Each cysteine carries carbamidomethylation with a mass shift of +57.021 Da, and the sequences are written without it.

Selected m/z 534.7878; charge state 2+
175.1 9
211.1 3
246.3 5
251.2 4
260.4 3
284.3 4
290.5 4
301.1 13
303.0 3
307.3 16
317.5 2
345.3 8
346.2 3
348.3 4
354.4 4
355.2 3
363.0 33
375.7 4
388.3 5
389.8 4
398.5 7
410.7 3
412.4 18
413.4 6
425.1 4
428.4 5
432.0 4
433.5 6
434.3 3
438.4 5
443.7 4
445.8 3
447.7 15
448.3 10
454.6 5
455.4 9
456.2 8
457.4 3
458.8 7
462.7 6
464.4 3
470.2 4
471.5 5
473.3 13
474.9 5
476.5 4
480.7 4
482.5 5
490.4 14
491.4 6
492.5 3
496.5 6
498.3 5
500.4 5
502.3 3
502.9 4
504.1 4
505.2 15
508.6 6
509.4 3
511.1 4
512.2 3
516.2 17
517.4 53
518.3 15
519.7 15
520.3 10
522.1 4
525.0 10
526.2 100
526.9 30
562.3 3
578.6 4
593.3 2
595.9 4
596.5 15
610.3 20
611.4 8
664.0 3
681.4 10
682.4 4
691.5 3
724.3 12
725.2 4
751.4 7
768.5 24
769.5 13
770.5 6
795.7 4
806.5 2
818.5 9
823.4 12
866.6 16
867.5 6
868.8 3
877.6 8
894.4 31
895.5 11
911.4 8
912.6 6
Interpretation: SGRSAHQVAR (99%)
Mods: none | Calculated monoisotopic mass: 1067.5584 Da | Precursor mass error: +2.4 ppm | Bonds covered: 7 of 9 | Taxon: Mus musculus | Precursor neutral mass: 1067.561 Da
Marked peaks:
- 526.2: prec-H2O 2+
- 363.0: b7 2+
- 894.4: b9
- 768.5: y7
- 610.3: y5
- 412.4: b8 2+
- 447.7: b9 2+
- 769.5: y7 isotope
- 301.1: b3
- 473.3: y4
- 823.4: b8
- 724.3: b7
- 895.5: b9 isotope
- 681.4: y6
- 175.1: y1
- 611.4: y5 isotope
- 345.3: y3
- 751.4: y7-NH3
- 388.3: b4
- 682.4: y6 isotope
- 725.2: b7 isotope
- 593.3: y5-NH3
- 806.5: b8-NH3

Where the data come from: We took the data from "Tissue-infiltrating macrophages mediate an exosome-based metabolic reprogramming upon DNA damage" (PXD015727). Sample origin: Mus musculus. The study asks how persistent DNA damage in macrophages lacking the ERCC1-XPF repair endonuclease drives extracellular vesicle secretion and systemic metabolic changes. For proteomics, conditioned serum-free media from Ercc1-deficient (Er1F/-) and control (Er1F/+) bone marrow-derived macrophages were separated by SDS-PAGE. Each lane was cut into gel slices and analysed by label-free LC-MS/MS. Sample conditions: run type: fraction series; material: bone marrow-derived macrophage conditioned medium; medium: serum-free medium; time: 24 hours culture; extract: SDS-PAGE gel slices, in-gel trypsin digest. Protease for the digest: trypsin. Acquisition instrument: LTQ Orbitrap. Low-resolution MS/MS; allow 0.5 m/z on fragment masses.